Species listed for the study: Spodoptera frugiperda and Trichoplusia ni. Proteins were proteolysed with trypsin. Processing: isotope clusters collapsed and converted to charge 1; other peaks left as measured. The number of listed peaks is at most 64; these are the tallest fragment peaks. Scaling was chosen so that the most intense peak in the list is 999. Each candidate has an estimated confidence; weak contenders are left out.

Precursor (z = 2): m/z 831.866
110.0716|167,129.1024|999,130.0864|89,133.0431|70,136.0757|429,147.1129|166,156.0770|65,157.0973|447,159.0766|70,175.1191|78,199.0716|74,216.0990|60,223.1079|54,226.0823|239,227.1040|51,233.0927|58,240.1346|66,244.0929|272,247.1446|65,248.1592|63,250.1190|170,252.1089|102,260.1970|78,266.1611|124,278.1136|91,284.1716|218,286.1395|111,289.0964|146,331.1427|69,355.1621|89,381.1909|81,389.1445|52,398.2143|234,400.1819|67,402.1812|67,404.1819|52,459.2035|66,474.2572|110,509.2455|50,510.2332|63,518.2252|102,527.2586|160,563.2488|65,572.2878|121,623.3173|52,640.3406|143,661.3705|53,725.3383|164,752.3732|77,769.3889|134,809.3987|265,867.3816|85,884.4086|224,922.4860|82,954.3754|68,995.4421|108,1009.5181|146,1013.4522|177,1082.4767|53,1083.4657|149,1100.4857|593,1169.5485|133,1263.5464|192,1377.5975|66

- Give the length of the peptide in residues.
  A total of 14 residues.

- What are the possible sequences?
  GVENYSEDELENHK
Estimated confidence: secure

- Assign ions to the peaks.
  147.1129,y1
284.1716,y2
398.2143,y3
527.2586,y4
640.3406,y5
769.3889,y6
884.4086,y7
1013.4522,y8
1100.4857,y9
1263.5464,y10
1377.5975,y11
157.0973,b2
286.1395,b3
400.1819,b4
563.2488,b5
130.0864,y1-NH3
266.1611,y2-H2O
381.1909,y3-NH3
509.2455,y4-H2O
510.2332,y4-NH3
623.3173,y5-NH3
867.3816,y7-NH3
995.4421,y8-H2O
1082.4767,y9-H2O
1083.4657,y9-NH3
129.1024,a2
216.0990,int(EN-CO)
226.0823,int(EN-H2O)
244.0929,int(EN)
250.1190,int(NY-CO)
252.1089,int(NH)
278.1136,int(NY)
110.0716,imm H
136.0757,imm Y

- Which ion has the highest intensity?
  m/z 129.1024 is identified as a2, representing the first 2 residues (GV), charge 1+, minus CO.